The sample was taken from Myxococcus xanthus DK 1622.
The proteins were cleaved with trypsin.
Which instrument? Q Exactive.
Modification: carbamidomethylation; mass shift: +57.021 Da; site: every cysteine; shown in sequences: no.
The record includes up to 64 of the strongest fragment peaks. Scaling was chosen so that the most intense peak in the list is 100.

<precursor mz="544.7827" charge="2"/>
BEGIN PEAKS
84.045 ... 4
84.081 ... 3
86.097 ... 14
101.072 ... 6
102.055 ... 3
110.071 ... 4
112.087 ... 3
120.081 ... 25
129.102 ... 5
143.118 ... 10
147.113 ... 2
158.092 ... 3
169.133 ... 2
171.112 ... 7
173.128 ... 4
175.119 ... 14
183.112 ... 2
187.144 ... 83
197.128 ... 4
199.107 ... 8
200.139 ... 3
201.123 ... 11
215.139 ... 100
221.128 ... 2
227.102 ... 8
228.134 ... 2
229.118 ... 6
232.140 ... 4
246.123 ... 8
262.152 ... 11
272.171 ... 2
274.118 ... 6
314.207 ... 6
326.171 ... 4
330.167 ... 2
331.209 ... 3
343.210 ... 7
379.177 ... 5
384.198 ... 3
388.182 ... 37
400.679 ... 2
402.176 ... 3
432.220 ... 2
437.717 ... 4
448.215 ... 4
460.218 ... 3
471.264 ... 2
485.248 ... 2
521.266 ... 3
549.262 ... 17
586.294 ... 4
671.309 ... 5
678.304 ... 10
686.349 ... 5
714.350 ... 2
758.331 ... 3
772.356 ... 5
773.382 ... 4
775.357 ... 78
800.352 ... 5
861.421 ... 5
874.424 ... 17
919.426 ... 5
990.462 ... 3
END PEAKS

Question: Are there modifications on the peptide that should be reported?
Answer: None.

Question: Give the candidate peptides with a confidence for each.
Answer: TIVPETGESR
How sure: secure, 99%

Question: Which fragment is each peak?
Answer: 84.045 imm. E-H2O, 86.097 imm. L/I, 102.055 imm. E, 112.087 imm. R-NH3, 158.092 y1-NH3, 175.119 y1, 187.144 a2, 197.128 b2-H2O, 199.107 internal PE-CO, 215.139 b2, 227.102 internal PE, 262.152 y2, 314.207 b3, 326.171 internal VPE, 379.177 y7-H2O^2+, 388.182 y7^2+, 437.717 y8^2+, 448.215 y4, 485.248 y9-H2O^2+, 549.262 y5, 678.304 y6, 758.331 y7-NH3, 775.357 y7, 874.424 y8
Another precursor seems to contribute: VEFQDQAPR, 2+, precursor 545.27. Ions: 229.118 b2, 272.171 y2, 343.210 y3, 471.264 y4, 586.294 y5, 714.350 y6, 861.421 y7, 990.462 y8